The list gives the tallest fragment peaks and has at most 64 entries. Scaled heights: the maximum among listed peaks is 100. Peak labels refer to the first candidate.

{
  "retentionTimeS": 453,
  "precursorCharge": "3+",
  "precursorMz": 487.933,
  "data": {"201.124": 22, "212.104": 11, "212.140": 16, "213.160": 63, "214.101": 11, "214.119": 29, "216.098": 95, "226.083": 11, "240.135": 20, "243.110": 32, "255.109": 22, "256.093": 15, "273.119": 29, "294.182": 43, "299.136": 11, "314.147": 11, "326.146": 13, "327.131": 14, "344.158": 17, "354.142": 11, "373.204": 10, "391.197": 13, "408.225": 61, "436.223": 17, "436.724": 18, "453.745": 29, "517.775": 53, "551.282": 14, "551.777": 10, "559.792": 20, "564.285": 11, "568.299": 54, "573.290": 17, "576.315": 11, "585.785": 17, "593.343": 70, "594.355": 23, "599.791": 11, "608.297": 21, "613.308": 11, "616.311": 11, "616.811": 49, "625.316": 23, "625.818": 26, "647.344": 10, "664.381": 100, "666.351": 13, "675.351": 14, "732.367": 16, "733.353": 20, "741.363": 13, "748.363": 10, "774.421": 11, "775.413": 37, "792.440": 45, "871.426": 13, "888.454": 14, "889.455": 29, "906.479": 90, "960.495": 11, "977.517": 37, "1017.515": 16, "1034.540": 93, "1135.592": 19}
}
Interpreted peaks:
294.182 → y(2) +FK
408.225 → y(3) +N
593.343 → y(4) +K[Carbamidomethyl]
664.381 → y(5) +A
792.440 → y(6) +Q
906.479 → y(7) +N
453.745 → y(7) 2+
977.517 → y(8) +A
1034.540 → y(9) +G
517.775 → y(9) 2+
1135.592 → y(10) +T
568.299 → y(10) 2+
625.316 → y(11) 2+ +N
213.160 → b(2) +IV
391.197 → y(3)-NH3
576.315 → y(4)-NH3
775.413 → y(6)-NH3
889.455 → y(7)-NH3
960.495 → y(8)-NH3
1017.515 → y(9)-NH3
616.311 → y(11)-H2O 2+
616.811 → y(11)-NH3 2+
214.119 → int. VN
216.098 → int. NT
243.110 → int. NQ
255.109 → int. NTG-H2O
273.119 → int. NTG
314.147 → int. ANQ
344.158 → int. NTGA
625.818 → y(11) 2+ isotope
Potential peptides:
1) IVNTGANQAK[Carbamidomethyl]NFK (prob. 0.90)
Elemental formula: C63H104N20O20
Intensity explained: 71%
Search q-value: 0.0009
From protein: Apolipophorin isoform X1 (LOC113521068, A0A6J1X726)
Residues: 773-785
Species: Galleria mellonella
Observed mass: 1460.777 Da
Residues the ladder does not order: I1-V2, F12-K13

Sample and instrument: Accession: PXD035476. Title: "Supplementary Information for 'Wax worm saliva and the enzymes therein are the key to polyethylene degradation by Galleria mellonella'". The specimen is from Galleria mellonella. Sample conditions: material: saliva; time: larva; medium: beeswax. Digestion enzyme: trypsin. Data acquired on Q Exactive HF.